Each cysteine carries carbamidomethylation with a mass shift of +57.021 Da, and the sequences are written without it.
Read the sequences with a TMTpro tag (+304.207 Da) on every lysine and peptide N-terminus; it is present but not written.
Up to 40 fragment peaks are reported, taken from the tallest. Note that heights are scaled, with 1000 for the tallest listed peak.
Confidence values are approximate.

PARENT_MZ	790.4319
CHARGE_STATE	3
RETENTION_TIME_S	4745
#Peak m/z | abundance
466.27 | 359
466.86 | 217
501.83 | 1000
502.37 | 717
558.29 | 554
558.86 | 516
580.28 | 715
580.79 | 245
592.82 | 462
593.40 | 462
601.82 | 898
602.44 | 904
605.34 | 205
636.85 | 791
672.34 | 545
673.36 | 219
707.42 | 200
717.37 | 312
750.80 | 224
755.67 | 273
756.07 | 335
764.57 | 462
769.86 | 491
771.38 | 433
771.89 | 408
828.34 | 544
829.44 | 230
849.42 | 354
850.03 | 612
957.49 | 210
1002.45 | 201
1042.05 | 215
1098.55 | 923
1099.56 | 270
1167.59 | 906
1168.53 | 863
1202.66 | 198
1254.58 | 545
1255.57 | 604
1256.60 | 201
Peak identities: 466.27 is b6 2+, 501.83 is b7 2+, 558.29 is b8 2+, 601.82 is b9 2+, 605.34 is b2, 672.34 is y6, 673.36 is y6 iso1, 771.38 is y7, 771.89 is b12 2+, 828.34 is y8, 829.44 is y8 iso1, 849.42 is b14 2+, 957.49 is y9, 1002.45 is b7, 1098.55 is b19 2+, 1167.59 is y11, 1202.66 is b9, 1254.58 is y12
Peptide: YHVLGGAISPIEGVGPDDLR (very strong, 99%)
Chemical formula: C100[13C]7H170N26[15N]2O32 | Precursor error: +1.1 ppm | Share of listed intensity explained: 46% | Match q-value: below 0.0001 | Species: Streptomyces formicae | Order taken from the database: Y1-H2, V3-G6, P10-I11, G15-L19

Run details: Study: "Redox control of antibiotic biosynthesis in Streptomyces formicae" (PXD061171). Sample source (organism): Streptomyces formicae. The protease used was trypsin. Acquisition details: instrument Orbitrap Eclipse, fragmentation CID. Fragment tolerance: 0.5 m/z.